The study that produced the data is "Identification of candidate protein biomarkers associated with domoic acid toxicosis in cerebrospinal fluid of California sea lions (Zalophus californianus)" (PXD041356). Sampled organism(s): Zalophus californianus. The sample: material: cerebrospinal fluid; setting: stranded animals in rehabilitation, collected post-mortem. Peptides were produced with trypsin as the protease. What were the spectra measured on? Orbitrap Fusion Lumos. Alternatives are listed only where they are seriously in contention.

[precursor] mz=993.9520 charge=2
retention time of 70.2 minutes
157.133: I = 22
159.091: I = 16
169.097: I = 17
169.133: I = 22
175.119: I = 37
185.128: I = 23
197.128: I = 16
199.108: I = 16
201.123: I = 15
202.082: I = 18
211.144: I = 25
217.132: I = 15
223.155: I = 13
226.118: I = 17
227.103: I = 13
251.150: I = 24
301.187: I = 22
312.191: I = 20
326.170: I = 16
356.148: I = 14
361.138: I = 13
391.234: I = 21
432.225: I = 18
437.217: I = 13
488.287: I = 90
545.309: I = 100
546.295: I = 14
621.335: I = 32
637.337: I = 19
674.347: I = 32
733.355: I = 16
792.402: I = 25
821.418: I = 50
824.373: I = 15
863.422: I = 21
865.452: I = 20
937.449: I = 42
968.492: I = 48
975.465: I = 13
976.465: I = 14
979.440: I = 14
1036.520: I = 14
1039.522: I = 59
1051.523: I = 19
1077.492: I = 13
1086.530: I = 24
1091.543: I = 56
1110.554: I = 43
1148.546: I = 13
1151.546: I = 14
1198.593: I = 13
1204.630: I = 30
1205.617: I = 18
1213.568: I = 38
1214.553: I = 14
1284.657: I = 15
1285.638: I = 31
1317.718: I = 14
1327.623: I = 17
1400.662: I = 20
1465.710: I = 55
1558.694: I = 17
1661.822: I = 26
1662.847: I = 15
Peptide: LATGSDDNCAAFFEGPPFK, probability 0.99
Formula: C89H127N21O29S | Precursor error: +3.3 ppm | Matched intensity: 36% | Backbone bonds with an ion: 11 of 18 | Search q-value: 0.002 | Organism: Zalophus californianus
Ions assigned:
157.133: I = 22 = a2
159.091: I = 16 = ?
169.097: I = 17 = ?
169.133: I = 22 = ?
175.119: I = 37 = ?
185.128: I = 23 = b2
197.128: I = 16 = ?
199.108: I = 16 = ?
201.123: I = 15 = ?
202.082: I = 18 = ?
211.144: I = 25 = ?
217.132: I = 15 = ?
223.155: I = 13 = ?
226.118: I = 17 = ?
227.103: I = 13 = ?
251.150: I = 24 = ?
301.187: I = 22 = ?
312.191: I = 20 = ?
326.170: I = 16 = ?
356.148: I = 14 = ?
361.138: I = 13 = internal TGSD
391.234: I = 21 = y3
432.225: I = 18 = ?
437.217: I = 13 = internal AAFF
488.287: I = 90 = y4
545.309: I = 100 = y5
546.295: I = 14 = ?
621.335: I = 32 = ?
637.337: I = 19 = ?
674.347: I = 32 = y6
733.355: I = 16 = ?
792.402: I = 25 = ?
821.418: I = 50 = y7
824.373: I = 15 = ?
863.422: I = 21 = ?
865.452: I = 20 = ?
937.449: I = 42 = ?
968.492: I = 48 = y8
975.465: I = 13 = ?
976.465: I = 14 = ?
979.440: I = 14 = ?
1036.520: I = 14 = ?
1039.522: I = 59 = y9
1051.523: I = 19 = ?
1077.492: I = 13 = ?
1086.530: I = 24 = ?
1091.543: I = 56 = ?
1110.554: I = 43 = y10
1148.546: I = 13 = ?
1151.546: I = 14 = ?
1198.593: I = 13 = ?
1204.630: I = 30 = ?
1205.617: I = 18 = ?
1213.568: I = 38 = y11
1214.553: I = 14 = ?
1284.657: I = 15 = ?
1285.638: I = 31 = ?
1317.718: I = 14 = ?
1327.623: I = 17 = y12
1400.662: I = 20 = ?
1465.710: I = 55 = ?
1558.694: I = 17 = ?
1661.822: I = 26 = ?
1662.847: I = 15 = ?